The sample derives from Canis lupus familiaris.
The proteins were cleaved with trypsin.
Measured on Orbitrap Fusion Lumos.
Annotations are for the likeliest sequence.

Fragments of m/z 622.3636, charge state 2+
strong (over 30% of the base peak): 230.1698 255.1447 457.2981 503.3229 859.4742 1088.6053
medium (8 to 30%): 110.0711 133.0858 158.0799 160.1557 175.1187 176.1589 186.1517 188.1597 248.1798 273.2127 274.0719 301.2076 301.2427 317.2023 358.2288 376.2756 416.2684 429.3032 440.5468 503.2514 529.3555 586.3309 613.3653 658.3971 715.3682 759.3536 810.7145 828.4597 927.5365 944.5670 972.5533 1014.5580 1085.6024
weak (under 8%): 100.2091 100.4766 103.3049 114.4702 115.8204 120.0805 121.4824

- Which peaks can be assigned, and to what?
  y1 = 175.1187, tag ion = 230.1698, y2-NH3 = 255.1447, b1 = 317.2023, b2 = 416.2684, b3 = 529.3555, y6 = 586.3309, precursor-H2O 2+ = 613.3653, b4 = 658.3971, y7 = 715.3682, y8 = 828.4597, b7 = 859.4742, y9 = 927.5365, a8 = 944.5670, b8 = 972.5533

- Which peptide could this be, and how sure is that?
  [TMT6plex]-SVLEGSGLPR
Posterior probability: 0.99